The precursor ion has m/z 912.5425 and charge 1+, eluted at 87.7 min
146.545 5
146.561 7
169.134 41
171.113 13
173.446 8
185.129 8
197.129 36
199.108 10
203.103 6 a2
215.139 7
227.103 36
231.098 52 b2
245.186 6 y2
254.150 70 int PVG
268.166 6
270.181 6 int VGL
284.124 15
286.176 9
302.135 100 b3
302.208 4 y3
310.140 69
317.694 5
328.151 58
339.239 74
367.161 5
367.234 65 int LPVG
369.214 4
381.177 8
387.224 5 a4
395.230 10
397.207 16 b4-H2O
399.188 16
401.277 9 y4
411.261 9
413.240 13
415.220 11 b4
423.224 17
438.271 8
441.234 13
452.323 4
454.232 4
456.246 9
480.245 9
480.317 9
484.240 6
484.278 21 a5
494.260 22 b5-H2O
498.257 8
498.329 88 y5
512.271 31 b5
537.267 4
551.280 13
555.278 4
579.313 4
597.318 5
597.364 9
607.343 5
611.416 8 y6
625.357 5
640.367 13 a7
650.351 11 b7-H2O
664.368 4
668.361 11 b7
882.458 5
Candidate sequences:
1) TEALPVGLI (confidence 99%)
Mods: none; Molecular formula: C42H73N9O13; Precursor error: +2.7 ppm; Share of listed intensity explained: 47%; Bond coverage: 6 of 8; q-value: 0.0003; Organism: Homo sapiens; Precursor neutral mass: 911.535 Da; Residues whose order the peaks leave open: T1-E2

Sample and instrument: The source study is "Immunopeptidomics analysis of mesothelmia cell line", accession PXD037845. Source species: Homo sapiens. Keep in mind that nobody digested this sample with a protease before measuring it. The spectra were recorded on Orbitrap Fusion.